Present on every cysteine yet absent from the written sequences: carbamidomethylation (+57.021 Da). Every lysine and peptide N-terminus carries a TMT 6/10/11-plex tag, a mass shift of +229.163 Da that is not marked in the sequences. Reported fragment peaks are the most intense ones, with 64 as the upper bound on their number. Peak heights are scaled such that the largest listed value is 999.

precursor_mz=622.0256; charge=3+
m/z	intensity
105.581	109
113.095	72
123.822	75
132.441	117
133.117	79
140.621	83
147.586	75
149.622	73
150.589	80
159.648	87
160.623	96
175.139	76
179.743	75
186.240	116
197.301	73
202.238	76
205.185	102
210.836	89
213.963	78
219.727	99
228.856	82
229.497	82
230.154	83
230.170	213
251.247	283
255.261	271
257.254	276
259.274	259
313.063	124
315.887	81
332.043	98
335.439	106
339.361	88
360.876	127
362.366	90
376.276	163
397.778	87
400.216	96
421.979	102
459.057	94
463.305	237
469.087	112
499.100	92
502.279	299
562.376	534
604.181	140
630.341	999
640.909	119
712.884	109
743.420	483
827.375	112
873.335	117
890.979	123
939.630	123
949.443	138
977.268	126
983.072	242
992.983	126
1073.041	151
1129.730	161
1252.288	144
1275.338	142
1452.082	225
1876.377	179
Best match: SGGAQLLSDMIVSK (probable, 90%)
Modifications: only the fixed ones; Molecular formula: C75[13C]8H144N18[15N]2O25S; Monoisotopic mass: 1863.0541 Da; Bonds covered: 6 of 13; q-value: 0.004; Neutral mass: 1863.055 Da
Labelled peaks: {"y1": 376.28, "y2": 463.31, "y3": 562.38, "b4": 502.28, "b5": 630.34, "b6": 743.42, "tag ion": 230.17}

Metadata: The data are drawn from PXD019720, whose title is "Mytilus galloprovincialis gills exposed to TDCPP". The biological source of the sample is Mytilus galloprovincialis. Sample details: run type: fraction series; material: gills; mixed conditions: control, solvent control (acetone) and TDCPP 10 µg/L at 7 and 28 days; extract: high pH reversed-phase peptide fraction; fraction: fraction 6. Enzyme: trypsin. The data come from LTQ Orbitrap Elite.